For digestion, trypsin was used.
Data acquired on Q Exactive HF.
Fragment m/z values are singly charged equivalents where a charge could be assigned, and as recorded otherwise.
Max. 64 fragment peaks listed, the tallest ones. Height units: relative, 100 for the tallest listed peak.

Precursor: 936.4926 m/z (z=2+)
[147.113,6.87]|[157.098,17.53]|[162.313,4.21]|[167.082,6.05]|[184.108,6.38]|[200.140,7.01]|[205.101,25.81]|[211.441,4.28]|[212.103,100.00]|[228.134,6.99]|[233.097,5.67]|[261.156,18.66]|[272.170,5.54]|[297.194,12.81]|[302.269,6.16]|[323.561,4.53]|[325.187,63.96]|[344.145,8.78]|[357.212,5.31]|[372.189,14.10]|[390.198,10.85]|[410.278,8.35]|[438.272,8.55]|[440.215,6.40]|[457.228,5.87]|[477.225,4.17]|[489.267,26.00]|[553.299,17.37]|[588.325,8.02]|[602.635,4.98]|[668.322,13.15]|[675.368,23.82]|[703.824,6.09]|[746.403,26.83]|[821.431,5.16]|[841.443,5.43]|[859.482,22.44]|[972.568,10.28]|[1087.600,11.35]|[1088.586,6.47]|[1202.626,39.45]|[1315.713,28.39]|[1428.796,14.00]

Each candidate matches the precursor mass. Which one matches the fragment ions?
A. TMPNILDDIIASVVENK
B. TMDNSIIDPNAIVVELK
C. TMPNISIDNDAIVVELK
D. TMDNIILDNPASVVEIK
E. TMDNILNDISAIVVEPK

Selected: A, TMPNILDDIIASVVENK.

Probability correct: 99%
Fragment annotation: 147.113 is y1 | 184.108 is int PN-CO | 200.140 is int NI-CO | 205.101 is a2 | 212.103 is int PN | 228.134 is int NI | 233.097 is b2 | 261.156 is y2 | 325.187 is int PNI | 344.145 is int LDD | 357.212 is int ASVV | 372.189 is y3-H2O | 390.198 is y3 | 438.272 is int PNIL | 457.228 is int ILDD | 489.267 is y4 | 553.299 is int PNILD | 668.322 is int PNILDD | 675.368 is y6 | 746.403 is y7 | 859.482 is y8 | 972.568 is y9 | 1087.600 is y10 | 1202.626 is y11 | 1315.713 is y12 | 1428.796 is y13